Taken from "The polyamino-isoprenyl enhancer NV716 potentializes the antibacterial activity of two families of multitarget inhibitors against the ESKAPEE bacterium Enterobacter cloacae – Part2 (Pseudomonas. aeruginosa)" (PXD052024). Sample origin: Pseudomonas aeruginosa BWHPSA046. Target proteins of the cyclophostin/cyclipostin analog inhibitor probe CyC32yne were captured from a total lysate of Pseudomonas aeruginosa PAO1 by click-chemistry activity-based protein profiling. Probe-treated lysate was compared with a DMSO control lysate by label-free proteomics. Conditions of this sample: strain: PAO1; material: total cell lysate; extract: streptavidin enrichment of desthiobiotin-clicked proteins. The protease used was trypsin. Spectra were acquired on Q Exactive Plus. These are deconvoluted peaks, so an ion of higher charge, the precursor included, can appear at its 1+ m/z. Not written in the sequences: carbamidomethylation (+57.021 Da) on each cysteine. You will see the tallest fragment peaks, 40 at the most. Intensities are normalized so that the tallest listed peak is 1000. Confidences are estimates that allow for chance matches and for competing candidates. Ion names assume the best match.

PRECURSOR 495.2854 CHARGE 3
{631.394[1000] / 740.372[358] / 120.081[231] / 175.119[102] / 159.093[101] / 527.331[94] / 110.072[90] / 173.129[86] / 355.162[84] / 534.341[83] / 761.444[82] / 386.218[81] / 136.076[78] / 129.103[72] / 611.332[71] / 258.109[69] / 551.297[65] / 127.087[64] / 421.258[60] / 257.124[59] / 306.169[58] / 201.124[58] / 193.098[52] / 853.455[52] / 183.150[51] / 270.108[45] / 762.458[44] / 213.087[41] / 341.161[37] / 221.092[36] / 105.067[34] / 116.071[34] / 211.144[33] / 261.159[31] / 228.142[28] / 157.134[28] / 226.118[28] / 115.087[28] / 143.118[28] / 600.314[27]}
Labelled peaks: 120.081 immonium F, 159.093 immonium W, 175.119 y1, 183.150 internal LP-CO, 211.144 internal LP, 226.118 internal PQ, 258.109 internal QE, 261.159 internal LF, 306.169 b5++, 355.162 internal PQE, 386.218 b3, 421.258 y3, 534.341 y4, 611.332 b5, 631.394 y5, 740.372 b6, 853.455 b7
Matches:
* KAWPQELPLFVR (confident)
Modifications: none | Monoisotopic mass: 1482.8347 Da | Intensity explained: 67% | Bonds covered: 7 of 11 | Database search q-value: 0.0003 | Precursor neutral mass: 1482.834 Da | Order not shown by the fragments: K1-W3, P4-Q5, F10-V11